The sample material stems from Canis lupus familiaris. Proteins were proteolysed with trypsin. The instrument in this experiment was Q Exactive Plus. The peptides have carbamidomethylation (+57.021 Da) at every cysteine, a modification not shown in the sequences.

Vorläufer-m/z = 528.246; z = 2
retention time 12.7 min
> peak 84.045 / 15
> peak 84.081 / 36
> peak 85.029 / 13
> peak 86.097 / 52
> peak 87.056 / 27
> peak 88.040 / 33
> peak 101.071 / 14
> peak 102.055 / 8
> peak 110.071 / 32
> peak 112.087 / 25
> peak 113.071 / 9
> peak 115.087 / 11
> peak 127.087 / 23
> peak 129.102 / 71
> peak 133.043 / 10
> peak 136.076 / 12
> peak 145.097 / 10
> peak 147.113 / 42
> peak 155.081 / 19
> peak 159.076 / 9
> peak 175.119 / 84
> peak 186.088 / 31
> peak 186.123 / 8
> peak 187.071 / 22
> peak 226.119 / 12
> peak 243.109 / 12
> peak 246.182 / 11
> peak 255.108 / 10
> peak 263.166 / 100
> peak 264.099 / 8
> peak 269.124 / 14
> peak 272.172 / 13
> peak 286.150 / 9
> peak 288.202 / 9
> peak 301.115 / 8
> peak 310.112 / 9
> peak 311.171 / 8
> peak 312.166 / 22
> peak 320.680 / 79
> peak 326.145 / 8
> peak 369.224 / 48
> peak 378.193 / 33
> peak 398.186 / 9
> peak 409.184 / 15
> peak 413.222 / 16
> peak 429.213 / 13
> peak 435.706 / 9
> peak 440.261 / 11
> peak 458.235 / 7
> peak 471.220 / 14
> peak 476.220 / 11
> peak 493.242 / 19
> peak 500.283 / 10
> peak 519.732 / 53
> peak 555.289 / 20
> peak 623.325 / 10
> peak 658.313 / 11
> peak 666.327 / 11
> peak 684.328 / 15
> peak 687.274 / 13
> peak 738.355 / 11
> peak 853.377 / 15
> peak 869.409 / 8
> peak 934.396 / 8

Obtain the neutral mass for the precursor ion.
Applying (m/z − 1.00728) × 2 yields 1054.477 Da.

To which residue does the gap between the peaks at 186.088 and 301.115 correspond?
With a residue mass of 115.027, aspartate (D) matches the gap of 115.027.

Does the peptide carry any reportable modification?
No.

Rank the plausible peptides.
NADDDRPPR
Posterior probability: 0.99
Alternative assignments: none

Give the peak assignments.
87.056 -> a1+ | 88.040 -> imm D | 112.087 -> imm R-NH3 | 159.076 -> internal-AD-CO | 175.119 -> y1+ | 186.088 -> b2+ | 187.071 -> internal-AD | 263.166 -> y4++ | 272.172 -> y2+ | 301.115 -> b3+ | 312.166 -> y5-NH3++ | 320.680 -> y5++ | 369.224 -> y3+ | 378.193 -> y6++ | 435.706 -> y7++ | 519.732 -> parent-NH3++ | 623.325 -> y5-NH3+ | 687.274 -> b6+ | 738.355 -> y6-NH3+ | 853.377 -> y7-NH3+

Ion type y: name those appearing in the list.
y1, y2, y3, y4, y5, y6 and y7.

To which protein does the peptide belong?
Eukaryotic translation initiation factor 3 subunit A (EIF3A, A0A8C0Z702), residues 991 to 999.

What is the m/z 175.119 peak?
The peak at m/z 175.119 is the ion y1+, which here means the last residue (R), charge 1+.